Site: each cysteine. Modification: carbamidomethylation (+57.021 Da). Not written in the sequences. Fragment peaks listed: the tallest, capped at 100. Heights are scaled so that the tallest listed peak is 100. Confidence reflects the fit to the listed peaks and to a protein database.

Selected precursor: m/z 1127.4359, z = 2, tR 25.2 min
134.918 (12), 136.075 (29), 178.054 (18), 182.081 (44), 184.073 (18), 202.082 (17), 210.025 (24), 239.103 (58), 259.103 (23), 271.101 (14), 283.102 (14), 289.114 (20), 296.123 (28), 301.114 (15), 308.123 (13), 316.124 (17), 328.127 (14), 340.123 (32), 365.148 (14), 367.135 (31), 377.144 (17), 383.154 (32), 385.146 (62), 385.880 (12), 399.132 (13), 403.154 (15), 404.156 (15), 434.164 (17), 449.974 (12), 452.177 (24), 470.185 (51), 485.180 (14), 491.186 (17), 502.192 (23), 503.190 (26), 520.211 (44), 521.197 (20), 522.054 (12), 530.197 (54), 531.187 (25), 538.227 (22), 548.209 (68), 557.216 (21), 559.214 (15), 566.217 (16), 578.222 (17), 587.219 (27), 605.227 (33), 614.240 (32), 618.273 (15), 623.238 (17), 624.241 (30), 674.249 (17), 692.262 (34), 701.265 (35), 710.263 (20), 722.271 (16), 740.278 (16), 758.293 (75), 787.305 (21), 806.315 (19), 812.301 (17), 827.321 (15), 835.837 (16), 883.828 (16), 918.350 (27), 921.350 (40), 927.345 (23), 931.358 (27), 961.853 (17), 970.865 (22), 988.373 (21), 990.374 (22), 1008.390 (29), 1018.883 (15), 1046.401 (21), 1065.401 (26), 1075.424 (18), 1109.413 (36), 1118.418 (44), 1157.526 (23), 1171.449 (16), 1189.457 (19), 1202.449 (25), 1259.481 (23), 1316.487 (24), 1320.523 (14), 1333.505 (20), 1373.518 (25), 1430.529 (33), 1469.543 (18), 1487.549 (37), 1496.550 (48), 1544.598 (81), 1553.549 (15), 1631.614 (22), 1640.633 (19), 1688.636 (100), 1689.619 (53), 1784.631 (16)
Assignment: GSGGGSYGSGGGGGGHGSYGSGSSSGGY 0.99
Modifications: none; Elemental formula: C89H124N30O40; Monoisotopic mass: 2252.8591 Da; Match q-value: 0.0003; Source protein: Keratin, type II cytoskeletal 1 (KRT1, P04264); Protein's organism: Homo sapiens; Residues the ladder does not order: G1-G3
Peak labels: imm(Y) (136.075), y1 (182.081), b3-H2O (184.073), b3 (202.082), y2 (239.103), b4 (259.103), internal GSGS (289.114), y3 (296.123), internal GSY (308.123), b5 (316.124), y4-H2O (365.148), y4 (383.154), b6-H2O (385.146), b6 (403.154), y5-H2O (452.177), y5 (470.185), b7-H2O (548.209), y6 (557.216), b7 (566.217), b8-H2O (605.227), y7 (614.240), b8 (623.238), b9-H2O (692.262), y8 (701.265), b9 (710.263), y9-H2O (740.278), y9 (758.293), b11-H2O (806.315), y21-H2O^2 (835.837), b23-H2O^2 (883.828), y10 (921.350), b24-H2O^2 (927.345), b25-H2O^2 (970.865), y11-H2O (990.374), y11 (1008.390), y26-H2O^2 (1046.401), y12 (1065.401), prec-H2O^2 (1118.418), b16-H2O (1171.449), b16 (1189.457), y13 (1202.449), y14 (1259.481), y15 (1316.487), b18 (1333.505), y16 (1373.518), y17 (1430.529), y18-H2O (1469.543), y18 (1487.549), b19 (1496.550), y19 (1544.598), y20 (1631.614), b21 (1640.633), y21 (1688.636)

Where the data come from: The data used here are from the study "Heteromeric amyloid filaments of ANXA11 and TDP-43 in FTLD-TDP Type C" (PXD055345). The analysed material came from Homo sapiens. Recorded for this sample: material: prefrontal cortex, sarkosyl-insoluble filament extract; clinical group: FTLD-TDP type C; extract: sarkosyl-insoluble, chymotrypsin digest; fraction: 1. Enzyme: chymotrypsin. The instrument was Q Exactive Plus, and the fragmentation method was HCD.